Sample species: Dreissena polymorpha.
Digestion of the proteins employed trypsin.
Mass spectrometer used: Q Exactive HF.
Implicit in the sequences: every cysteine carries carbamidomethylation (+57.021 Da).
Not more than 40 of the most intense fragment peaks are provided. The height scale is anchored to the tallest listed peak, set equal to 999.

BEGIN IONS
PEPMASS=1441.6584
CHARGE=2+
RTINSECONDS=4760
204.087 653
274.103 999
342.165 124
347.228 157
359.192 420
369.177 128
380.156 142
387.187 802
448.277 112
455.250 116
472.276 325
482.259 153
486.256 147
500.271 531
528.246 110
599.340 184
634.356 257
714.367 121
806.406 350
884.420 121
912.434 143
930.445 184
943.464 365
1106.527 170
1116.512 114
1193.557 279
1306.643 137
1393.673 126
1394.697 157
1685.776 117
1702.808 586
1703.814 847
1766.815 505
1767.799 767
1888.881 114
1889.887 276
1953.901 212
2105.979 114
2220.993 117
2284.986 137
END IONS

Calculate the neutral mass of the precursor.
2881.302 Da. Working: subtract the proton mass 1.00728 from the m/z, then multiply by 2.

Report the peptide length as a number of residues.
25 residues long.

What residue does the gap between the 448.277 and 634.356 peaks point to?
Measured gap 186.079 versus residue mass 186.079: a match to tryptophan (W).

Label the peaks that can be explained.
y3 at 347.228, y4 at 448.277, y5 at 634.356, y7 at 806.406, y8 at 943.464, y9 at 1106.527, y10 at 1193.557, y11 at 1306.643, y12 at 1393.673, y15 at 1766.815, b3 at 274.103, b4 at 387.187, b5 at 500.271, b6 at 599.340, b7 at 714.367, b9 at 930.445, b10 at 1116.512, y15-CH4SO at 1702.808, y16-CH4SO at 1888.881, b4-H2O at 369.177, b5-H2O at 482.259, b9-H2O at 912.434, a4 at 359.192, a5 at 472.276, y15-CH4SO M+1 at 1703.814

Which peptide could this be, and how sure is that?
1) TGDLIVDSEWPEM[Oxidation]SLSYHGDWTSLK, 99%